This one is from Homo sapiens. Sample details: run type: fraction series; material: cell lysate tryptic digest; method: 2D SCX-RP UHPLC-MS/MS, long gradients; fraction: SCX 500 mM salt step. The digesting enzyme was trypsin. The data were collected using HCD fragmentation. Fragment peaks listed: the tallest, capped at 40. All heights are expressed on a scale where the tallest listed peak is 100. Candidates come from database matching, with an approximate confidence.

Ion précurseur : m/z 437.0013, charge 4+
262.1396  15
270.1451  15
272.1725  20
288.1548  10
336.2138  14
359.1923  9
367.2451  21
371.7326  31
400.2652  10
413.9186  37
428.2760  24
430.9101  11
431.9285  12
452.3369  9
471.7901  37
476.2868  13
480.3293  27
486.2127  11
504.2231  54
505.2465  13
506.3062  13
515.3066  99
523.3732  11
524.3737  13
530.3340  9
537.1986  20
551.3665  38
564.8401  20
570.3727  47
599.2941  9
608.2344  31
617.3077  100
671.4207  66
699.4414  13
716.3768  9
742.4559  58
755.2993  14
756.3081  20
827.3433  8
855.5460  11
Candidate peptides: {"KC[Carbamidomethyl]GSALVSSLATGLKPR": 0.99}
Modified residues: carbamidomethylation on C2
Molecular formula: C74H133N23O23S
Theoretical neutral mass: 1743.9665 Da
Error: +5.5 ppm
Bonds covered: 10 of 16
Protein: CWF19-like protein 1 (CWF19L1, Q69YN2)
Protein positions: 175-191
Species: Homo sapiens
Precursor neutral mass: 1743.976 Da
Fragment ions: 270.1451 -> SSL-H2O internal; 272.1725 -> y2; 288.1548 -> SSL internal; 336.2138 -> y6++; 359.1923 -> SSLA internal; 371.7326 -> y7++; 400.2652 -> y3; 428.2760 -> y8++; 471.7901 -> y9++; 486.2127 -> b5-H2O; 504.2231 -> b5; 506.3062 -> y10-H2O++; 515.3066 -> y10++; 564.8401 -> y11++; 570.3727 -> y5; 599.2941 -> b6-H2O; 617.3077 -> b6; 671.4207 -> y6; 716.3768 -> b7; 742.4559 -> y7; 855.5460 -> y8